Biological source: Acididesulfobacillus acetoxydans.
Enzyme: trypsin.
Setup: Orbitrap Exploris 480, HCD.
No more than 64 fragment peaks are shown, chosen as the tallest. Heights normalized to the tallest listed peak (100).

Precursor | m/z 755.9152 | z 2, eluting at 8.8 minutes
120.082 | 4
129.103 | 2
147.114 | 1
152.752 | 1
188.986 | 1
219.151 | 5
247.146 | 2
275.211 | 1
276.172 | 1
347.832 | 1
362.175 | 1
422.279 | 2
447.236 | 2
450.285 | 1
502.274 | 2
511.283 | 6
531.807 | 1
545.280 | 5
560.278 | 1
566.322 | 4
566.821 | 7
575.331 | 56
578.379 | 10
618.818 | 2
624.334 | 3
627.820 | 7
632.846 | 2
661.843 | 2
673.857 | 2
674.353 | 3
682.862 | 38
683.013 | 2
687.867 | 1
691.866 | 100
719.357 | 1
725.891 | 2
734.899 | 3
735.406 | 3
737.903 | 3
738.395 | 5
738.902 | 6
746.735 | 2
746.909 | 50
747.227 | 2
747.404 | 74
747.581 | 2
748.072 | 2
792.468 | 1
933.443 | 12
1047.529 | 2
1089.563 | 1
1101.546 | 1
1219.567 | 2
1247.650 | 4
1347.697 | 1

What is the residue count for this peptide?
Its length is 13 residues.

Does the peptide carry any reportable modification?
No, nothing to report.

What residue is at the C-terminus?
Lysine (K)

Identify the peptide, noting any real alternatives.
FVDSGGRVDRFKK (near certain)

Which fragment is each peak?
147.11 = y1 | 275.21 = y2 | 422.28 = y3 | 578.38 = y4 | 792.47 = y6 | 531.81 = y9++ | 575.33 = y10++ | 632.85 = y11++ | 247.15 = b2 | 362.18 = b3 | 719.36 = b7 | 933.44 = b9 | 1089.56 = b10 | 545.28 = b10++ | 618.82 = b11++ | 682.86 = b12++ | 129.10 = y1-H2O | 566.32 = y10-H2O++ | 566.82 = y10-NH3++ | 1247.65 = y11-NH3 | 624.33 = y11-NH3++ | 1219.57 = b11-NH3 | 1347.70 = b12-NH3 | 673.86 = b12-H2O++ | 674.35 = b12-NH3++ | 219.15 = a2 | 746.91 = precursor-H2O++ | 747.40 = precursor-NH3++ | 276.17 = FK internal | 120.08 = Imm-F

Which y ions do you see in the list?
y1, y2, y3, y4, y6, y9, y10 and y11.